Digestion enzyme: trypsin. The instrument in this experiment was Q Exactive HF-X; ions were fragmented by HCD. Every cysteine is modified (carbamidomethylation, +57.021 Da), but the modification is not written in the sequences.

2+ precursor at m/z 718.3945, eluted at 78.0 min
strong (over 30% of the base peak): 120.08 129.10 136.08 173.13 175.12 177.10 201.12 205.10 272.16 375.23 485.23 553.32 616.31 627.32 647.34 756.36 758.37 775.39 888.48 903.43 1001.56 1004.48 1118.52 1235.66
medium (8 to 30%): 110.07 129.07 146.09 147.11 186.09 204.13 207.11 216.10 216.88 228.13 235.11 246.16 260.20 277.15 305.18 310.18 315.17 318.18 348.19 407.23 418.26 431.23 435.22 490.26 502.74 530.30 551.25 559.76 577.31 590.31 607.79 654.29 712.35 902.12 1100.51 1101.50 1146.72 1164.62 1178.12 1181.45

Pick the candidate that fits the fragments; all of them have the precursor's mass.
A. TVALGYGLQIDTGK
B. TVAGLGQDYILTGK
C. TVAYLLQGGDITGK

The answer is C, TVAYLLQGGDITGK.

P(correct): 99%
Explained peaks: 147.11 [y1], 204.13 [y2], 305.18 [y3], 418.26 [y4], 590.31 [y6], 647.34 [y7], 775.39 [y8], 888.48 [y9], 1001.56 [y10], 1164.62 [y11], 1235.66 [y12], 201.12 [b2], 272.16 [b3], 435.22 [b4], 129.10 [y1-H2O], 315.17 [y7-H2O 2+], 758.37 [y8-NH3], 530.30 [b5-H2O], 173.13 [a2], 407.23 [a4], 348.19 [int AYL], 136.08 [immonium Y]